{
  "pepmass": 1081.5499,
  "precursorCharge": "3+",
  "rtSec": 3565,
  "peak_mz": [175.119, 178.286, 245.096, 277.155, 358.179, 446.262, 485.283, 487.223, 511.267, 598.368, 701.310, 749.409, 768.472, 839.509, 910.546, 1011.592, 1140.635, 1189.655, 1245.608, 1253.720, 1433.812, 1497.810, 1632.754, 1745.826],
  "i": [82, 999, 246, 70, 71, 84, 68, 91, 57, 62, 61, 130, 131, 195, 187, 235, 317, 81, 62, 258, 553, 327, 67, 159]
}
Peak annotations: 175.119 = y1; 485.283 = y4; 598.368 = y5; 768.472 = y7; 839.509 = y8; 910.546 = y9; 1011.592 = y10; 1140.635 = y11; 1253.720 = y12; 1497.810 = y14; 749.409 = y14^2; 511.267 = b4; 1245.608 = b10; 1632.754 = b14; 1745.826 = b15; 1433.812 = y14-CH4SO; 245.096 = int(PM[Oxidation]); 358.179 = int(LPM[Oxidation]); 487.223 = int(PM[Oxidation]IE)
Interpretation: YPHLPYQFQASENGLPM[Oxidation]IETAAGLLNPVR
Match confidence: good, 90%
Other possibilities: none in contention
Elemental formula: C147H224N38O43S
Error: +1.5 ppm
Share of listed intensity explained: 72%
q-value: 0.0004
Order not fixed by the main ion series: Y1-L4, P5-A10, S11-G14, P16-M17, G23-L24, N26-V28

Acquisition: Taxon: Escherichia coli. Conditions of this sample: run type: fraction series; strain: K12; material: affinity pull-down eluate from cell lysate; genotype: SPA-tagged nusG; treatment: anti-FLAG pull-down, bait NusG; extract: sulfo-SDA crosslinked tryptic peptides, peptide size exclusion fraction; fraction: SEC fraction 06. Proteins were digested with trypsin. The mass spectrometer was Orbitrap Fusion Lumos.